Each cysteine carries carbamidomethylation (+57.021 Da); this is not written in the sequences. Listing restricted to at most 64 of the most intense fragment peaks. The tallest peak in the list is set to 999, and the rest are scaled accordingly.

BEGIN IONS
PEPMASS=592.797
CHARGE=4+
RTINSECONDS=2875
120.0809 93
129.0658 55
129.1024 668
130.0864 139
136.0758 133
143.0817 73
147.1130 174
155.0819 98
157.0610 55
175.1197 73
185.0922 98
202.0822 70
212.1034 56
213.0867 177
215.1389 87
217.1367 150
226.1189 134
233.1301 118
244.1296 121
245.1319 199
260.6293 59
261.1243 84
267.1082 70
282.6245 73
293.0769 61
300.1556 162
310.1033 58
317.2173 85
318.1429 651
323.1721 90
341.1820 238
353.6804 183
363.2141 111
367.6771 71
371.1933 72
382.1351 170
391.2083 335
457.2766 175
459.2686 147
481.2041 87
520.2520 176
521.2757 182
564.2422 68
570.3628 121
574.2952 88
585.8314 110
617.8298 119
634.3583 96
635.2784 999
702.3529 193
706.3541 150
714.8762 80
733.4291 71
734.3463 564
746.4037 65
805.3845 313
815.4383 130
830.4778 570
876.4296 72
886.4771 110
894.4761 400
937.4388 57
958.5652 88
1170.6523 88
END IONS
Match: [Delta:H(2)C(2)]-AGVHEDVAAGSNPDKPYLGM[Oxidation]GLK
P(correct): 0.85
Mods: an acetaldehyde adduct on the N-terminus and oxidation on M20 | Monoisotopic mass: 2367.1529 Da | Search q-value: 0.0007 | Source protein: Major outer sheath protein (TDE_0405, F7IWF6) | Location: 309-331 | Protein's organism: Treponema denticola | Observed mass: 2367.159 Da | Order not shown by the fragments: A1-G2, V3-H4, G10-N12, P13-K15, P16-Y17, G19-M20, G21-L22
Labelled peaks: AG internal (129.0658), y1-18 (129.1024), y1-17 (130.0864), immonium Y (136.0758), AA internal (143.0817), y1 (147.1130), b2 (155.0819), PD-28 internal (185.0922), SN internal (202.0822), NP internal (212.1034), PD internal (213.0867), PY-28 internal (233.1301), DK internal (244.1296), b5^2+ (260.6293), PY internal (261.1243), HE internal (267.1082), y3 (317.2173), b6^2+ (318.1429), PDK internal (341.1820), a4 (363.2141), b7^2+ (367.6771), HED internal (382.1351), b4 (391.2083), y5-64 (457.2766), VHED internal (481.2041), b5 (520.2520), y5 (521.2757), y6-64 (570.3628), y11-64^2+ (585.8314), y11^2+ (617.8298), y6 (634.3583), b6 (635.2784), a7 (706.3541), y7-64 (733.4291), b7 (734.3463), b8 (805.3845), y8-64 (830.4778), b9 (876.4296), y8 (894.4761), y11-64 (1170.6523)

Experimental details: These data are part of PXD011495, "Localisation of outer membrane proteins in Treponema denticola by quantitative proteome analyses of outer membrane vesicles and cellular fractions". Sample origin: Treponema denticola ATCC 35405. Conditions of this sample: strain: ATCC 35405. Protein cleavage by trypsin. MS/MS on Q Exactive, fragmentation by HCD.